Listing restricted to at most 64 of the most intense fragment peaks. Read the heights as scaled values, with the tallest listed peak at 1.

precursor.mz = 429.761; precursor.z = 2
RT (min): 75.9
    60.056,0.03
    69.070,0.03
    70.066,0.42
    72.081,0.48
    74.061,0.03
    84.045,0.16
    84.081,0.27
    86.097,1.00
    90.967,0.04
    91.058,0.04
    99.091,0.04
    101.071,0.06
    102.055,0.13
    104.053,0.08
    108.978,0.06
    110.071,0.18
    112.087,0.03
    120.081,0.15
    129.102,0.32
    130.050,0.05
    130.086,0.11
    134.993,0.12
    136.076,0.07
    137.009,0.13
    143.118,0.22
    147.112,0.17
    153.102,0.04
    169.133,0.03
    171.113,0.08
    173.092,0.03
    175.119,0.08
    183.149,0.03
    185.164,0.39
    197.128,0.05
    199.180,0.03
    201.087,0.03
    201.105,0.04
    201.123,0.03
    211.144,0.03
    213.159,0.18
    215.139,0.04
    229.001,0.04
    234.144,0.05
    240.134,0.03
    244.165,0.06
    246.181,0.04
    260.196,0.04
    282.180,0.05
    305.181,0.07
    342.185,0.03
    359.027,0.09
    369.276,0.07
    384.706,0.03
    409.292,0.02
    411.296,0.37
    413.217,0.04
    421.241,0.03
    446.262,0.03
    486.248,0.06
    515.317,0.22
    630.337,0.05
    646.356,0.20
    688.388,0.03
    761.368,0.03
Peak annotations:
y1 147.112
y2 234.144
y3 305.181
y5 515.317
y6 646.356
b2 213.159
y1-18 129.102
y1-17 130.086
y4-17^2 201.123
a2 185.164
precursor-17^2 421.241
internal-PL-28 183.149
internal-PL 211.144
internal-PLA 282.180
internal-IMP 342.185
Imm-P 70.066
Imm-V 72.081
Imm-K-17 84.081
Imm-L/I 86.097
Imm-M 104.053
Suggested sequence: VIMPLASK
Match confidence: high
PTMs: none | Formula: C39H71N9O10S | Theoretical neutral mass: 857.5045 Da | Matched intensity: 58% | Cleavages seen: 5 of 7 | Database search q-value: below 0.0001

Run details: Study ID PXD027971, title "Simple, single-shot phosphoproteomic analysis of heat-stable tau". Species in the dataset: Macaca mulatta and Rattus norvegicus. Recorded for this sample: material: dorsolateral prefrontal cortex; time: 25.3 years of age; age group: aged; extract: heat-stable fraction, total lysate (unenriched). enzyme=trypsin. Recorded on Q Exactive.